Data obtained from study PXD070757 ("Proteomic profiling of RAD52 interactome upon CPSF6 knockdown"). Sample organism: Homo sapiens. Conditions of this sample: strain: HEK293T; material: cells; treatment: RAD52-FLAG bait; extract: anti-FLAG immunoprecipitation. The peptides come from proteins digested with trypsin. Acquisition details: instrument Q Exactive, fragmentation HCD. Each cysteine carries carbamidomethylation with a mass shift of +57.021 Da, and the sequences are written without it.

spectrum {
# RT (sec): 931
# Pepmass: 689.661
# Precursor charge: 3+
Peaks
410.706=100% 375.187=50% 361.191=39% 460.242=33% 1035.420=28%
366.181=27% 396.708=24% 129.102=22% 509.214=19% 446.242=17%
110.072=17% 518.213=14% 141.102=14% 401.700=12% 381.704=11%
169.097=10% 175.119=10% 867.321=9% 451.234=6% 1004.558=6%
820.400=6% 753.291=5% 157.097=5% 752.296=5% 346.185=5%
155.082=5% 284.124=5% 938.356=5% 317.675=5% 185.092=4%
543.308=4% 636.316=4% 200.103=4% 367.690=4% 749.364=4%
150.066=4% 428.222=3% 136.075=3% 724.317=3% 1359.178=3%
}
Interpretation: SPSRPSHAVIPADQDCSSR
Conf.: 0.99
Alternatives: none found
Modified residues: only the fixed ones
Calculated monoisotopic mass: 2065.9599 Da
Explained intensity: 70%
Backbone bonds with an ion: 11 of 18
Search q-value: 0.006
From protein: DNA repair protein RAD52 homolog (RAD52, P43351)
Protein's organism: Homo sapiens
Residues whose order the peaks leave open: S1-P2, S3-R4, P5-H7, Q14-D15, C16-S18
Assigned peaks: 410.706 b(8)++, 375.187 b(7)++, 460.242 b(9)++, 1035.420 y(9), 366.181 b(7)-H2O++, 509.214 y(4), 110.072 H immonium, 518.213 y(9)++, 141.102 int. PA-CO, 401.700 b(8)-H2O++, 169.097 int. PA, 175.119 y(1), 867.321 y(7), 451.234 b(9)-H2O++, 820.400 b(8), 157.097 a(2), 752.296 y(6), 284.124 int. PAD, 938.356 y(8), 185.092 b(2), 749.364 b(7), 428.222 b(4)